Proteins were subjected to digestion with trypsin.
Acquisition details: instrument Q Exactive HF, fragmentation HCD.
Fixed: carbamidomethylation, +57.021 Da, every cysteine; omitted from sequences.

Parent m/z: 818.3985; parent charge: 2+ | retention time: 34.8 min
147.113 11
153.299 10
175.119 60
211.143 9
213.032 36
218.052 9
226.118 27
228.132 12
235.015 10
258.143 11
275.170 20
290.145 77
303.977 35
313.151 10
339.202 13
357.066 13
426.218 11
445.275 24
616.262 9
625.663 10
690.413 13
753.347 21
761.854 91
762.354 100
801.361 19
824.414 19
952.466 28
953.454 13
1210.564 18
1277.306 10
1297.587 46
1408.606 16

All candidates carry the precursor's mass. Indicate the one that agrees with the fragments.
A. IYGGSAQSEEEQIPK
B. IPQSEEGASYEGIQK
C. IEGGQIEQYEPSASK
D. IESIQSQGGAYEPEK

Chosen: B (IPQSEEGASYEGIQK). Matching the b and y ions to the spectrum gives 2 for A, 10 for B, 2 for C and 2 for D.

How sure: confident
Ions assigned: 147.113: y1+ | 211.143: b2+ | 226.118: int. PQ | 258.143: y2-NH3+ | 275.170: y2+ | 313.151: int. PQS | 339.202: b3+ | 445.275: y4+ | 753.347: y14-NH3++ | 761.854: y14++ | 762.354: y14++ isotope | 824.414: y7+ | 952.466: y9+ | 1210.564: y11+ | 1297.587: y12+ | 1408.606: y13-NH3+